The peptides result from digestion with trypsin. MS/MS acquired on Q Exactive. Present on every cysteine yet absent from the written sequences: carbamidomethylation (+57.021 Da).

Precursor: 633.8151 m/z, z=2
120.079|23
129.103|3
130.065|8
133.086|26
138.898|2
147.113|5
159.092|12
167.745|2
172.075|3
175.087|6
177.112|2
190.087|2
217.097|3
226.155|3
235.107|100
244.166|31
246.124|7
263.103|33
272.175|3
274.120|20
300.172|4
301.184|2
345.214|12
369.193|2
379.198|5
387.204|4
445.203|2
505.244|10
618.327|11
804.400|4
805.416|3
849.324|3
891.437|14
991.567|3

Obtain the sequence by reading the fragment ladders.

With m/z 633.8151 and charge 2+, the precursor has a neutral mass of 1265.616 Da.

y-ion series, C-terminus onward, starting at 19.018 (water plus a proton):
y1 147.113: +128.095 = K
y2 244.166: +97.053 = P
y3 345.214: +101.048 = T
y4 505.244: +160.030 = C(+57.02)
y5 618.327: +113.083 = L/I
y6 804.400: +186.073 = W
y7 891.437: +87.037 = S
Last y -> MH+ (whole peptide): 375.19 = unidentified residues

Putting the steps together: (375.19 Da)SWLCTPK. This is not a full sequence. L stands for leucine or isoleucine, which have the same mass.

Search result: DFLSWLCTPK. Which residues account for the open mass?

Gap 375.19 -> DFL (375.179)
The peptide's calculated mass is 1265.611 Da.

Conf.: almost certain
What each peak is: 120.079 immonium F, 129.103 y1-H2O+, 147.113 y1+, 159.092 immonium W, 226.155 y2-H2O+, 235.107 a2+, 244.166 y2+, 246.124 int(SW-CO), 263.103 b2+, 272.175 int(WL-CO), 274.120 int(SW), 300.172 int(WL), 345.214 y3+, 369.193 int(LSW-H2O), 387.204 int(LSW), 445.203 b4-H2O+, 505.244 y4+, 618.327 y5+, 804.400 y6+, 891.437 y7+